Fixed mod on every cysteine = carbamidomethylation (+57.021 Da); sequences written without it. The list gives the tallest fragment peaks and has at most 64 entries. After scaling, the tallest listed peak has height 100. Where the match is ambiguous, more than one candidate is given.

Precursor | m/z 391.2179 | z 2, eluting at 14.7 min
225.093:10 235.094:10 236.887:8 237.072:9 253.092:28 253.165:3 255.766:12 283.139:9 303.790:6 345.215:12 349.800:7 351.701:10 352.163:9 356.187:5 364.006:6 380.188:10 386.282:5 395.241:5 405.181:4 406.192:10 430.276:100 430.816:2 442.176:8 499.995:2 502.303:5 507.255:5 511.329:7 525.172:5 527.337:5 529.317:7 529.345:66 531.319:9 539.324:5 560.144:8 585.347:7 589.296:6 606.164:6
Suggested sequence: no confident match
Neutral mass: 780.421 Da

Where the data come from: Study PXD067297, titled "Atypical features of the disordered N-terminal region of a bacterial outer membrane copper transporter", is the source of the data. The sample was taken from Caulobacter vibrioides NA1000. The sample: strain: NA1000; medium: PYE. Peptides were produced with trypsin as the protease. Note that the instrument was timsTOF Pro.